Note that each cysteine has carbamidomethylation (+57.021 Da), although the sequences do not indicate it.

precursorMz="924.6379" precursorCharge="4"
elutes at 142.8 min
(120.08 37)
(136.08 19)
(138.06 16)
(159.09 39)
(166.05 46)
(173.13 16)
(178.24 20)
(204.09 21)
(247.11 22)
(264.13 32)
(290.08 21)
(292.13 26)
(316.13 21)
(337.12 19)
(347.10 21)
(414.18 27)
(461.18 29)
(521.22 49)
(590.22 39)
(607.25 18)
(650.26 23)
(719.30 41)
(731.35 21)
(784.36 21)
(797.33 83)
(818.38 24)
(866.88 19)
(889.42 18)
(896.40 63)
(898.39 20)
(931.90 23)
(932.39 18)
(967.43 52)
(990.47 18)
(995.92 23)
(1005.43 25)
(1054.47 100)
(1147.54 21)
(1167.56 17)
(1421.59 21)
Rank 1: QYWEYQFQHQPSQEECEGSSLSAVFEHFAM(ox) 0.90
Mods: oxidation on M30
Chemical formula: C164H223N41O54S2
Monoisotopic mass: 3694.5405 Da
Error: -4.9 ppm
Explained intensity: 73%
Stretches of unproven order: Q1-Y2, W3-E4, Y5-S20, H27-A29
Peak annotations:
166.05  y1 +M(ox)
521.22  y4 +HFA
650.26  y5 +E
797.33  y6 +F
896.40  y7 +V
967.43  y8 +A
1054.47  y9 +S
1167.56  y10 +L
292.13  b2 +QY
607.25  b4 +WE
990.47  y9-CH4SO
461.18  b3-NH3
590.22  b4-NH3
1421.59  b10-NH3
866.88  b13-H2O(2+)
931.90  b14-NH3(2+)
995.92  b15-H2O(2+)
264.13  a2
290.08  EC internal
316.13  WE internal
347.10  CEG internal
414.18  FEH internal
120.08  imm F
136.08  imm Y
159.09  imm W

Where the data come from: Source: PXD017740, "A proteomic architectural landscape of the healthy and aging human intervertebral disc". Sample from Homo sapiens. The sample: material: intervertebral disc; extract: 4M guanidine hydrochloride extract, tryptic peptides; fraction: high pH reversed-phase fraction 2. Proteolytic enzyme: trypsin. Fragment spectra were generated by HCD and measured on Orbitrap Fusion Lumos.